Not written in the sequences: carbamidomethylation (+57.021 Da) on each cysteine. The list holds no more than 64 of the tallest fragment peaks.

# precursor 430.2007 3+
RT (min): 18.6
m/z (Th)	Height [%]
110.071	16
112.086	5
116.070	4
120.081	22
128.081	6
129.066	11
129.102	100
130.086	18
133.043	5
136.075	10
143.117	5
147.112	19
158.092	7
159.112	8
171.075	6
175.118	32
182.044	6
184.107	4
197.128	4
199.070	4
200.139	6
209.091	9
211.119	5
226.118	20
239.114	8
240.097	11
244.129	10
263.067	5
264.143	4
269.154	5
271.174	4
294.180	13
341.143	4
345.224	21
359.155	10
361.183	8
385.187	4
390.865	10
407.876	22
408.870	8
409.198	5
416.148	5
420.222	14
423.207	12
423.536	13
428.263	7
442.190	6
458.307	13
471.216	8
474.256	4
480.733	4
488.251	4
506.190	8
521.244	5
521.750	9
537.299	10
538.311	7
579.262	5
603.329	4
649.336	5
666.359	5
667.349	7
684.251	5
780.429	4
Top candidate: NTHDSEM[Oxidation]LGLR
P(correct): 90%
Modifications: oxidation on M7
Monoisotopic mass: 1287.5877 Da
Precursor mass error: -5.8 ppm
Share of listed intensity explained: 19%
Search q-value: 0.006
Protein: Isoform 7 of Protein polybromo-1 (PBRM1, Q86U86-7)
Protein's organism: Homo sapiens
Neutral mass: 1287.580 Da
What each peak is: [(175.118, "y(1)"), (345.224, "y(3)"), (458.307, "y(4)"), (684.251, "b(6)"), (416.148, "b(7)(2+)"), (158.092, "y(1)-17"), (271.174, "y(2)-17"), (579.262, "y(10)-17(2+)"), (199.070, "b(2)-17"), (408.870, "precursor-64(3+)"), (110.071, "imm H"), (112.086, "imm R-17")]

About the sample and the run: This sample is of Homo sapiens origin. Recorded for this sample: strain: Expi293F; material: purified recombinant PBAF complex bound to acetylated nucleosome; treatment: DSS cross-linking with ADP-BeF3. The digestion used trypsin. Instrument: Q Exactive; fragmentation: HCD.